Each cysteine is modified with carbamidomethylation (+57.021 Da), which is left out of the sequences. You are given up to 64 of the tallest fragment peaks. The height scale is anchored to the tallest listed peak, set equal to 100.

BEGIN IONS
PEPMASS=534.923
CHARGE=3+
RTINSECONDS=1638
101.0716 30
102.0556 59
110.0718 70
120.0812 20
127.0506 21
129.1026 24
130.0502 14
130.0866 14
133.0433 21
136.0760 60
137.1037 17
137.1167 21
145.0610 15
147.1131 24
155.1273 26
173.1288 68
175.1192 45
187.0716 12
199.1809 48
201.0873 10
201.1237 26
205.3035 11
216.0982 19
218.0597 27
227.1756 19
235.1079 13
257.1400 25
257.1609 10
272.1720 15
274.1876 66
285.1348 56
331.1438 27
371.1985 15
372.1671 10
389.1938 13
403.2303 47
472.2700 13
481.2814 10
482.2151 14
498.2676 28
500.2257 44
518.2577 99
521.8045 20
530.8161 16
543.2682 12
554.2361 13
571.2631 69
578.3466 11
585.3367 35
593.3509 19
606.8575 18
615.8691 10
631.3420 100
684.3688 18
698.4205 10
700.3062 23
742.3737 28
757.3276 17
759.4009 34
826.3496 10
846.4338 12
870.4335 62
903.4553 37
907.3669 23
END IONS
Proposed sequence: HFSQAEGSQLDEVR - high, 99%
PTMs: none | Elemental formula: C67H103N21O25 | Intensity explained: 58% | Source protein: E3 ubiquitin-protein transferase MAEA (MAEA, Q7L5Y9) | Location: 224-237 | Species: Homo sapiens | Order taken from the database: H1-F2
Annotation:
imm Q: 101.0716
imm E: 102.0556
imm H: 110.0718
imm F: 120.0812
internal GS-H2O: 127.0506
internal GS: 145.0610
y1: 175.1192
internal EG: 187.0716
internal AE: 201.0873
internal SQ: 216.0982
internal FS: 235.1079
a2: 257.1400
y2-NH3: 257.1609
y2: 274.1876
b2: 285.1348
y6-H2O(2+): 371.1985
b3: 372.1671
y3: 403.2303
b4-H2O: 482.2151
b4: 500.2257
y4: 518.2577
y10-H2O(2+): 543.2682
b5-NH3: 554.2361
b5: 571.2631
y5: 631.3420
b6: 700.3062
y6-NH3: 742.3737
b7: 757.3276
y6: 759.4009
b8-H2O: 826.3496
y7: 846.4338
y8: 903.4553

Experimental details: Sample origin: Homo sapiens. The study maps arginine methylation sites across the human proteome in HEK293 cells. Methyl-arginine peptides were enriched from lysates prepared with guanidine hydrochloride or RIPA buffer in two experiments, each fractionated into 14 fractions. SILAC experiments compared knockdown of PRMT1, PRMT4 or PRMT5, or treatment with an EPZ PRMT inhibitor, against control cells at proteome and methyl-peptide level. Conditions of this sample: strain: HEK293; material: cells; method: SILAC labelling; fraction: 08. Proteolytic enzyme: trypsin. How were the ions fragmented? By HCD.